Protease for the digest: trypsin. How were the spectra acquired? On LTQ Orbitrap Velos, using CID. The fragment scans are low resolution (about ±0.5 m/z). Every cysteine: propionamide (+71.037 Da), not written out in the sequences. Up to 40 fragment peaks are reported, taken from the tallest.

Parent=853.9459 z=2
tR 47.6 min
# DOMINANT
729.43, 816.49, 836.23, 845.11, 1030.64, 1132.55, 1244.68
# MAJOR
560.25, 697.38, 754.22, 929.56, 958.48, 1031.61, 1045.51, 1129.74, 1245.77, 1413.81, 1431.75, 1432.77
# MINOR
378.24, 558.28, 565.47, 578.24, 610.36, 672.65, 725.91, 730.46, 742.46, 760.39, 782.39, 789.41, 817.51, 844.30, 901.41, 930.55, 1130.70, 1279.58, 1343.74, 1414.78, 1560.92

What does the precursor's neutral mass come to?
The value is 1705.877 Da, the product of (m/z − 1.00728) and 2.

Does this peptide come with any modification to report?
Modifications to report: none.

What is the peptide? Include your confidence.
EAYVDVTLSPLKDEK [99%]

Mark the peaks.
m/z 1030.64: y9
m/z 816.49: y7
m/z 845.11: parent-H2O^2
m/z 1244.68: y11
m/z 729.43: y6
m/z 1129.74: y10
m/z 1431.75: b13
m/z 929.56: y8
m/z 754.22: y13^2
m/z 1031.61: y9+i
m/z 1432.77: b13+i
m/z 1245.77: y11+i
m/z 1413.81: b13-H2O
m/z 560.25: b5-H2O
m/z 672.65: y12^2
m/z 817.51: y7+i
m/z 1130.70: y10+i
m/z 565.47: y10^2
m/z 930.55: y8+i
m/z 730.46: y6+i
m/z 1560.92: b14 or y14-NH3
m/z 760.39: b7-H2O
m/z 1343.74: y12
m/z 789.41: y14^2
m/z 578.24: b5

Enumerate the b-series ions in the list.
b5 and b13.